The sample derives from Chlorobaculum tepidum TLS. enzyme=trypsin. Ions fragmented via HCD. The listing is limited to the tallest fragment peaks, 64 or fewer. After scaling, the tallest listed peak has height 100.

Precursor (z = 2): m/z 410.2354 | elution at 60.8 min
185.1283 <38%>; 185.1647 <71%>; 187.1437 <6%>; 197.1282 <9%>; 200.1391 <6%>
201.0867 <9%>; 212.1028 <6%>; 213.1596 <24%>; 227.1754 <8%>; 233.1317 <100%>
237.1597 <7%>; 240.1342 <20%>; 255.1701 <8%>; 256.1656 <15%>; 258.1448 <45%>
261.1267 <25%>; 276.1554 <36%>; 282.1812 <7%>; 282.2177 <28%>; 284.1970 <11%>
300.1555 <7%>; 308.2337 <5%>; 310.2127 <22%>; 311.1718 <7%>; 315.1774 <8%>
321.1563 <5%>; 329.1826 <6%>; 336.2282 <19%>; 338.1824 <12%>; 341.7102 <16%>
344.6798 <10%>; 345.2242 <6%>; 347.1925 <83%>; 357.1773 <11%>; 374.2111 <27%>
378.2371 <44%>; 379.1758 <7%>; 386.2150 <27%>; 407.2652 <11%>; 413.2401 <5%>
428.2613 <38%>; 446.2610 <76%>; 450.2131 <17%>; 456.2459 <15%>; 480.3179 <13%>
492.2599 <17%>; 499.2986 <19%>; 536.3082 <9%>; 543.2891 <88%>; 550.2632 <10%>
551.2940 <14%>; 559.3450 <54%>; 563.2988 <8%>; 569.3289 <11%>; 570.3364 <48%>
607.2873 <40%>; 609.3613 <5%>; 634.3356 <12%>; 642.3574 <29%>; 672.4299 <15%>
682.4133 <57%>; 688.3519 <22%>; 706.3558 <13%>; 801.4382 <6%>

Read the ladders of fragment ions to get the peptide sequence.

With m/z 410.2354 and charge 2+, the precursor has a neutral mass of 818.456 Da.

The y series is read from the C-terminus and starts from water plus a proton (19.018):
y2 276.1554: +257.1376 = a gap that may be E + K, or R + T (this step gives no order)
y3 347.1925: +71.0371 = A
y4 446.2610: +99.0685 = V
y5 559.3450: +113.0840 = L/I
y6 672.4299: +113.0849 = L/I
What remains between the final y ion and the whole peptide (MH+)? 147.03 = M(+15.99)

b ions: N-terminus first, starting mass one proton (1.007):
b2 261.1267: +260.1194 = a gap that may be L/I + M(+15.99), or P + Y (this step gives no order)
b3 374.2111: +113.0844 = L/I

Reading, N- to C-terminus: M(+15.99)LLVA[gap 257.1376] (unresolved stretches are given as masses). Leu and Ile weigh the same, so both are written L.

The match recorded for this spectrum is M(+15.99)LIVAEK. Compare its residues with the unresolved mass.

257.1376 Da is EK, whose residues add up to 257.138.
Peptide mass: 818.457 Da (calculated).

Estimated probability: 99%
Fragment annotation:
- 197.1282: b2-64
- 233.1317: a2
- 258.1448: y2-18
- 261.1267: b2
- 276.1554: y2
- 284.1970: IVA internal
- 300.1555: VAE internal
- 310.2127: b3-64
- 329.1826: y3-18
- 347.1925: y3
- 374.2111: b3
- 378.2371: p-64^2+
- 413.2401: IVAE internal
- 446.2610: y4
- 480.3179: b5-64
- 559.3450: y5
- 609.3613: b6-64
- 672.4299: y6